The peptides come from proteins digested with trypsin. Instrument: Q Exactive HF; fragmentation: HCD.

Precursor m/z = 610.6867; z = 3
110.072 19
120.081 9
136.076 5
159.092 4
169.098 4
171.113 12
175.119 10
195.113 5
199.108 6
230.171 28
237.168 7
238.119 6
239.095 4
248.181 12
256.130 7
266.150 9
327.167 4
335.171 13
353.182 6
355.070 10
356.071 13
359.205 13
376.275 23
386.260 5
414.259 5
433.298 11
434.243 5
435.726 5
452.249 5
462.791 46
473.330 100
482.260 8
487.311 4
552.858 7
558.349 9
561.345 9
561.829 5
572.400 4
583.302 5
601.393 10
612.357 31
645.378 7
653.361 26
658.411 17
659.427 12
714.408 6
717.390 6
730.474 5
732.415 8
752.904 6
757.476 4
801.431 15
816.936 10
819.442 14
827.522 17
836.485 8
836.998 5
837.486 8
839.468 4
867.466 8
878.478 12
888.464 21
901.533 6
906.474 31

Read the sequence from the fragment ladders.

The neutral mass of the precursor (m/z 610.6867, 3+) is 1829.038 Da.

Take water plus a proton (19.018) as the start and read the y series from the C-terminus:
y1 376.275: +357.257 = K(+229.16)
y2 473.330: +97.055 = P
y3 572.400: +99.070 = V
y4 659.427: +87.027 = S
y5 730.474: +71.047 = A
y6 827.522: +97.048 = P
Last y ion to MH+: 1002.52 = a gap that this step does not resolve

b ladder, read from the N-terminal end, beginning with a proton (1.007):
b(n) 386.260: +385.253 = maybe R, or G + V, after taking off the terminal +229.16; order not shown
b(n) 487.311: +101.051 = T
b(n) 558.349: +71.038 = A
b(n) 645.378: +87.029 = S
b(n) 732.415: +87.037 = S
b(n) 819.442: +87.027 = S
b(n) 906.474: +87.032 = S

Given the precursor mass, the b ion at 906.474 and the y ion at 827.522 break bonds that are 97.06 apart: P

That gives [385.253 Da]TASSSSPPASVPK(tmt); these steps do not settle the rest.

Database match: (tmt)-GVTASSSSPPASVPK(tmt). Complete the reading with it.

385.253 Da is (tmt)-GV, whose residues add up to 385.253.
Whole peptide: calculated 1829.030 Da, measured 1829.038.

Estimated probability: 0.99
Explained peaks:
376.275: y1
473.330: y2
237.168: y2(2+)
572.400: y3
659.427: y4
730.474: y5
827.522: y6
414.259: y6(2+)
462.791: y7(2+)
386.260: b2
487.311: b3
558.349: b4
645.378: b5
732.415: b6
819.442: b7
906.474: b8
714.408: b6-H2O
801.431: b7-H2O
888.464: b8-H2O
878.478: a8
169.098: internal-PA
195.113: internal-PP
238.119: internal-PAS-H2O
256.130: internal-PAS
266.150: internal-PPA
353.182: internal-SPPA
452.249: internal-PPASV
230.171: cleaved tag